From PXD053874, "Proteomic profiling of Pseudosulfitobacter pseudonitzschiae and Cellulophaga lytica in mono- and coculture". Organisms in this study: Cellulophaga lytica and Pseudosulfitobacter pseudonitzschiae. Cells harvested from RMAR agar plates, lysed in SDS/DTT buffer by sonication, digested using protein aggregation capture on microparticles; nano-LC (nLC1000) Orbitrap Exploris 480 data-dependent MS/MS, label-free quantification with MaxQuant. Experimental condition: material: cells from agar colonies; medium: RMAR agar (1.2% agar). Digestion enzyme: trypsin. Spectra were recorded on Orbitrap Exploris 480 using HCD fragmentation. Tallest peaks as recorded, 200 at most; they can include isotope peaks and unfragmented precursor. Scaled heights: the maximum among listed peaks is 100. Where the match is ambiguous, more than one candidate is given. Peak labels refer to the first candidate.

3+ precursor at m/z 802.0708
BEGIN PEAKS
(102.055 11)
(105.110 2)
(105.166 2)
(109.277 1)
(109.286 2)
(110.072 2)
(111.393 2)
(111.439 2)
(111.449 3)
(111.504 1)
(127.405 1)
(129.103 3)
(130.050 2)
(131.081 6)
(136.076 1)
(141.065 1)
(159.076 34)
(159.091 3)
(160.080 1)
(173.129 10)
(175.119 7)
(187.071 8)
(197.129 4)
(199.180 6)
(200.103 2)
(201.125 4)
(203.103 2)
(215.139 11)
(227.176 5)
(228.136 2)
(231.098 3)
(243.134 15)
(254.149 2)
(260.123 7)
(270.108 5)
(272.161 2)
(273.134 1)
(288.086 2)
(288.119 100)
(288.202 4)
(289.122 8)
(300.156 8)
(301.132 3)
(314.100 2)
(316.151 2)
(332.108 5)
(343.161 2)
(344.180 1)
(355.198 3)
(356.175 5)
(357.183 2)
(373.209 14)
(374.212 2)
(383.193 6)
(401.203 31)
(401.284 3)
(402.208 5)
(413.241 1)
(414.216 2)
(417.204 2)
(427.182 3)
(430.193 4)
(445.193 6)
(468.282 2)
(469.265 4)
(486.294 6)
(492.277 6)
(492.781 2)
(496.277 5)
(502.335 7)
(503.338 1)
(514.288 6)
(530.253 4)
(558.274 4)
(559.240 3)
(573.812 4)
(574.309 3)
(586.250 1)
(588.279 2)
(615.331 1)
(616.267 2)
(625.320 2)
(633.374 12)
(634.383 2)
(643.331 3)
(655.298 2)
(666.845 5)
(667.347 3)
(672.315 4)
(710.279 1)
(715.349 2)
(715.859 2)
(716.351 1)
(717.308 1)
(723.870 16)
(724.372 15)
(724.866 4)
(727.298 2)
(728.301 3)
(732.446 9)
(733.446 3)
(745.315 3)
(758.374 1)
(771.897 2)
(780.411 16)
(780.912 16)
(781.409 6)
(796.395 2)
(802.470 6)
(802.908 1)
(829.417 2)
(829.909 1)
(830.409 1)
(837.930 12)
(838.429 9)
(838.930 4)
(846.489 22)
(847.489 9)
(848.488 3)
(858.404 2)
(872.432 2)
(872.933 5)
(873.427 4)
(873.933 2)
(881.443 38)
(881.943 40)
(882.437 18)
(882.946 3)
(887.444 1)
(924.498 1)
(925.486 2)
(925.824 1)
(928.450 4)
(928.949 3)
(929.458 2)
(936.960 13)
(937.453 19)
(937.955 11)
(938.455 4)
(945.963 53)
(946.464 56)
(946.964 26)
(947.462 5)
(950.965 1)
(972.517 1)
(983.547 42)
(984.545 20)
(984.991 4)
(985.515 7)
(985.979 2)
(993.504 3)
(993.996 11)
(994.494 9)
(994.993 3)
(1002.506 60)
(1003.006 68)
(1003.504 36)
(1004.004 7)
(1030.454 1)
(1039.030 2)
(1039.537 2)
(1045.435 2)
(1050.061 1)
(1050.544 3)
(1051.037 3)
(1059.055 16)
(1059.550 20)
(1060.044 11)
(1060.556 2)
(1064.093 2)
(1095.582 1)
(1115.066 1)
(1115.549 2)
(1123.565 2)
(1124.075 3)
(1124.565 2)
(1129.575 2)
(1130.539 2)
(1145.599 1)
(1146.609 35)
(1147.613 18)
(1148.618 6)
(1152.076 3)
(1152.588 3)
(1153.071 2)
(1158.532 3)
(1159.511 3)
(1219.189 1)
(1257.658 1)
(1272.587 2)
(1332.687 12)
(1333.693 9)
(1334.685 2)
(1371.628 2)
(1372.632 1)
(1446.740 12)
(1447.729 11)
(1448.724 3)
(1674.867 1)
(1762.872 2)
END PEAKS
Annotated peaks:
y1 +R: 175.119
y2 +L: 288.202
y3 +L: 401.284
y4 +T: 502.335
y5 +M: 633.374
y6 +V: 732.446
y7 +N: 846.489
y8 +H: 983.547
y8++: 492.277
y9 +Y: 1146.609
y9++: 573.812
y10 +W: 1332.687
y10++: 666.845
y11 +N: 1446.740
y11++: 723.870
y12++ +I: 780.411
y13++ +D: 837.930
y14++ +S: 881.443
y15++ +E: 945.963
y16++ +L: 1002.506
y17++ +I: 1059.055
y18++ +E: 1123.565
y19++ +G: 1152.076
b2 +TG: 159.076
b3 +E: 288.119
b4 +I: 401.203
b5 +L: 514.288
b6 +E: 643.331
b19++: 1115.549
y9-NH3: 1129.575
y11-NH3++: 715.349
y12-NH3++: 771.897
y13-NH3++: 829.417
y14-H2O++: 872.432
y14-NH3++: 872.933
y15-H2O++: 936.960
y15-NH3++: 937.453
y16-H2O++: 993.504
y16-NH3++: 993.996
y17-NH3++: 1050.544
y18-NH3++: 1115.066
b2-H2O: 141.065
b3-H2O: 270.108
b4-H2O: 383.193
b5-H2O: 496.277
b6-H2O: 625.320
a2: 131.081
a3: 260.123
a4: 373.209
a5: 486.294
a6: 615.331
precursor-NH3+++: 796.395
internal GE: 187.071
internal TL-H2O: 197.129
internal IL-CO: 199.180
internal TL: 215.139
internal IL: 227.176
internal IN: 228.136
internal EI: 243.134
internal NW-CO: 273.134
internal GEI: 300.156
internal NW: 301.132
internal ESD-H2O: 314.100
internal SDI: 316.151
internal ESD: 332.108
internal DIN: 343.161
internal GEIL: 413.241
internal INW: 414.216
internal SDIN: 430.193
internal LESD: 445.193
immonium E: 102.055
immonium H: 110.072
immonium Y: 136.076
immonium W: 159.091
b2 iso1: 160.080
b3 iso1: 289.122
a4 iso1: 374.212
b4 iso1: 402.208
y8++ iso1: 492.781
y4 iso1: 503.338
y9++ iso1: 574.309
y5 iso1: 634.383
y10++ iso1: 667.347
y11++ iso1: 724.372
y6 iso1: 733.446
y12++ iso1: 780.912
y12++ iso2: 781.409
y13++ iso1: 838.429
y13++ iso2: 838.930
y7 iso1: 847.489
y7 iso2: 848.488
y14++ iso1: 881.943
y14++ iso2: 882.437
y14++ iso3: 882.946
y15-NH3++ iso1: 937.955
y15-NH3++ iso2: 938.455
y15++ iso1: 946.464
y15++ iso2: 946.964
y15++ iso3: 947.462
y8 iso1: 984.545
y16-NH3++ iso1: 994.494
y16-NH3++ iso2: 994.993
y16++ iso1: 1003.006
y16++ iso2: 1003.504
y16++ iso3: 1004.004
y17-NH3++ iso1: 1051.037
y17++ iso1: 1059.550
y17++ iso2: 1060.044
y18++ iso1: 1124.075
y9 iso1: 1147.613
y9 iso2: 1148.618
y10 iso1: 1333.693
y10 iso2: 1334.685
Top hit: TGEILESDINWYHNVMTLLR (firm)
Mods: none; Formula: C107H166N28O33S; Theoretical neutral mass: 2403.1893 Da; Precursor error: +0.5 ppm; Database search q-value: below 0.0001; Protein's organism: Cellulophaga lytica; Stretches of unproven order: none